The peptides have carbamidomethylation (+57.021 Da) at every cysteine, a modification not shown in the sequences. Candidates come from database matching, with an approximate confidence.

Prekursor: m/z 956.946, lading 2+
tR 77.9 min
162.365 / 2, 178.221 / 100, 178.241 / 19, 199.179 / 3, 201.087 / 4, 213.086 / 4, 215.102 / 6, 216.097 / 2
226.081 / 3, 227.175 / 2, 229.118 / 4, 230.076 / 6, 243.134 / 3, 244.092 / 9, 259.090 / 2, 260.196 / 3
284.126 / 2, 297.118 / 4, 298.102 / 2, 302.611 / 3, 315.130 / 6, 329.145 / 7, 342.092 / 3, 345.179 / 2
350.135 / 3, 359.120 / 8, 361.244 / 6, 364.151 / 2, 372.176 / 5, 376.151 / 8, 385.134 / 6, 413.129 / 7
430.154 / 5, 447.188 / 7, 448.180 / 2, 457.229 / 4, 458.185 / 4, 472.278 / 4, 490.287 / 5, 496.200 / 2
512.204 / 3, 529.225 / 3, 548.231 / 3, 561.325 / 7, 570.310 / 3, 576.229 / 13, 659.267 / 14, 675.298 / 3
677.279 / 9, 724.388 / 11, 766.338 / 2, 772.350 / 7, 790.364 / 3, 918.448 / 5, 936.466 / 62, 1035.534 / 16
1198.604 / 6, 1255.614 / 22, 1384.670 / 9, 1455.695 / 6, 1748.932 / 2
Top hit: VDNEAEGYVPDYAETIK
Confidence: 99%
Modifications: none
Intensity explained: 51%
Termini: one end was not made by the enzyme
Order taken from the database: V1-D2, P10-D11, I16-K17
Fragment annotation:
162.365 / 2 (unknown), 178.221 / 100 (unknown), 178.241 / 19 (unknown), 199.179 / 3 (unknown), 201.087 / 4 (unknown), 213.086 / 4 (unknown), 215.102 / 6 (b2), 216.097 / 2 (unknown)
226.081 / 3 (unknown), 227.175 / 2 (unknown), 229.118 / 4 (unknown), 230.076 / 6 (unknown), 243.134 / 3 (unknown), 244.092 / 9 (unknown), 259.090 / 2 (unknown), 260.196 / 3 (y2)
284.126 / 2 (unknown), 297.118 / 4 (internal NEA-H2O), 298.102 / 2 (unknown), 302.611 / 3 (unknown), 315.130 / 6 (internal NEA), 329.145 / 7 (b3), 342.092 / 3 (unknown), 345.179 / 2 (unknown)
350.135 / 3 (internal EGY), 359.120 / 8 (internal DNE), 361.244 / 6 (y3), 364.151 / 2 (internal YAE), 372.176 / 5 (unknown), 376.151 / 8 (internal PDY), 385.134 / 6 (unknown), 413.129 / 7 (unknown)
430.154 / 5 (internal DNEA), 447.188 / 7 (internal PDYA), 448.180 / 2 (unknown), 457.229 / 4 (unknown), 458.185 / 4 (b4), 472.278 / 4 (y4-H2O), 490.287 / 5 (y4), 496.200 / 2 (unknown)
512.204 / 3 (b5-NH3), 529.225 / 3 (b5), 548.231 / 3 (unknown), 561.325 / 7 (y5), 570.310 / 3 (unknown), 576.229 / 13 (internal PDYAE), 659.267 / 14 (unknown), 675.298 / 3 (unknown)
677.279 / 9 (internal PDYAET), 724.388 / 11 (y6), 766.338 / 2 (unknown), 772.350 / 7 (unknown), 790.364 / 3 (unknown), 918.448 / 5 (y8-H2O), 936.466 / 62 (y8), 1035.534 / 16 (y9)
1198.604 / 6 (y10), 1255.614 / 22 (y11), 1384.670 / 9 (y12), 1455.695 / 6 (y13), 1748.932 / 2 (unknown)

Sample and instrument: Organism(s): Arabidopsis thaliana. The sample was digested using trypsin. Fragmentation was carried out by HCD.